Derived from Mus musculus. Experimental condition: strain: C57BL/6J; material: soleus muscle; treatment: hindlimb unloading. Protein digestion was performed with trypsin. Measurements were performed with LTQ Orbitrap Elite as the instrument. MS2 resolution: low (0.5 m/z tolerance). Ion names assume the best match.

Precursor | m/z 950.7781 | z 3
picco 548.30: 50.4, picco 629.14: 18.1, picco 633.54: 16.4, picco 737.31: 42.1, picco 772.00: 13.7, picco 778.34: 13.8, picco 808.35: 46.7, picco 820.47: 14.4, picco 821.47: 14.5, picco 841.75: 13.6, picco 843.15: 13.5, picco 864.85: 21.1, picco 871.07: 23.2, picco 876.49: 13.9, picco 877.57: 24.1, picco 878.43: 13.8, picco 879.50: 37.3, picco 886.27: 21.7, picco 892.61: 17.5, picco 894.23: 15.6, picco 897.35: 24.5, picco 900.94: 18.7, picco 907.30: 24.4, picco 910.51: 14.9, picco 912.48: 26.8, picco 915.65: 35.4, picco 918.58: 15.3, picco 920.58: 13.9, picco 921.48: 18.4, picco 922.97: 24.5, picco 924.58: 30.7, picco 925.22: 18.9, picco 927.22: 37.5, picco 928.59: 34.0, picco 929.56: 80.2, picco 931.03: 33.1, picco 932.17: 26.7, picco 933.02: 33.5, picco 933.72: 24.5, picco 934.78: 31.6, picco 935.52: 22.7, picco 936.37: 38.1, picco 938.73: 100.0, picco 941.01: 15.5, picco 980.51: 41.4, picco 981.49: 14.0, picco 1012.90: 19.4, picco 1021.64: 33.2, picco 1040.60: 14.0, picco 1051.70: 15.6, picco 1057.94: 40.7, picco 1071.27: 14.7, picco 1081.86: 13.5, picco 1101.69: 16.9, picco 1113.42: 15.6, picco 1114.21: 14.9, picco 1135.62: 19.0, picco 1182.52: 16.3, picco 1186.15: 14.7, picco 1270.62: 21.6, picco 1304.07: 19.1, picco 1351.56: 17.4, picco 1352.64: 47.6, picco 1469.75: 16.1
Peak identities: y7 at 737.31, y8 +A at 808.35, y9 +A at 879.50, y10 +T at 980.51, y11 +A at 1051.70, y12 +M at 1182.52, y15(2+) +ENE at 778.34, b7 at 921.48, b15(2+) at 936.37, b18(2+) +TAA at 1057.94, b24(2+) at 1352.64, b20-H2O(2+) at 1135.62, y10 isotope at 981.49
Candidate sequences:
* EK(+57.02)LC(+57.02)YVALDFENEMATAASSSSLEK 0.10
* (+57.02)-EKLC(+57.02)YVALDFENEMATAASSSSLEK 0.10
* E(+57.02)KLC(+57.02)YVALDFENEMATAASSSSLEK 0.05